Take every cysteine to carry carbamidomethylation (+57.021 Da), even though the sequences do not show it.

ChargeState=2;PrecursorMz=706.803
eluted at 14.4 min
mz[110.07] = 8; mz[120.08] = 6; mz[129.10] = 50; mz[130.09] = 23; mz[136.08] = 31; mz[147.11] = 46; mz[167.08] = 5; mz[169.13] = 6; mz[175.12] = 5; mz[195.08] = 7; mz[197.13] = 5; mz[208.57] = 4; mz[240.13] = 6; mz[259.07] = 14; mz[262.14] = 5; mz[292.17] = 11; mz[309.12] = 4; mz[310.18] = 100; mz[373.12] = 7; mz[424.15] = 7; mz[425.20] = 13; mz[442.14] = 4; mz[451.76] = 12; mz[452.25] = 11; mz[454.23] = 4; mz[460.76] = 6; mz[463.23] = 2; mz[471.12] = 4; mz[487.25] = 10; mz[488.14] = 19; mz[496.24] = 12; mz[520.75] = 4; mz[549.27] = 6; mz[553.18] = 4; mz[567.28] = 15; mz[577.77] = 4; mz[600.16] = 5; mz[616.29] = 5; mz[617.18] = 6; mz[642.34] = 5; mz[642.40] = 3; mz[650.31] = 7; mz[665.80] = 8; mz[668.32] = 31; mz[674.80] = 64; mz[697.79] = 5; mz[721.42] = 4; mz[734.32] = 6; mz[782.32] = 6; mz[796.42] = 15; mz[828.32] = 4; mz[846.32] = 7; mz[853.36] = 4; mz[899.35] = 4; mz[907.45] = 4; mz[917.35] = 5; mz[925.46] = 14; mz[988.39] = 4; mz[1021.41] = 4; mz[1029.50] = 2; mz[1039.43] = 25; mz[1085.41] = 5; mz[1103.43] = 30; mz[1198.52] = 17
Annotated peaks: 147.11 y1; 310.18 y2; 425.20 y3; 496.24 y4; 567.28 y5; 668.32 y6; 796.42 y7; 925.46 y8; 463.23 y8^2+; 520.75 y9^2+; 577.77 y10^2+; 259.07 b2; 373.12 b3; 488.14 b4; 617.18 b5; 846.32 b7; 988.39 b9; 1103.43 b10; 129.10 y1-18; 130.09 y1-17; 292.17 y2-18; 549.27 y5-18; 650.31 y6-18; 907.45 y8-18; 454.23 y8-18^2+; 195.08 b2-64; 309.12 b3-64; 424.15 b4-64; 471.12 b4-17; 553.18 b5-64; 600.16 b5-17; 782.32 b7-64; 828.32 b7-18; 853.36 b8-64; 899.35 b8-18; 1039.43 b10-64; 1085.41 b10-18; 674.80 parent-64^2+; 697.79 parent-18^2+; 136.08 imm Y
Potential peptides:
* (pyro)-QM(ox)NDEKTAADYK (confident)
Calculated mass: 1411.5926 Da
Bond coverage: 10 of 11
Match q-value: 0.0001
Taxon: Homo sapiens
Neutral mass: 1411.591 Da
Order not fixed by the main ion series: Q1-M2

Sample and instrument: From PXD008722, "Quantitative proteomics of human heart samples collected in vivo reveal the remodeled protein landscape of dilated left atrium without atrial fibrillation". Origin (species): Homo sapiens. Sample details: material: right atrium biopsy; clinical group: mitral valve regurgitation; fraction: 4. Protein digestion was performed with trypsin. Spectra were acquired by HCD fragmentation; the instrument was Q Exactive.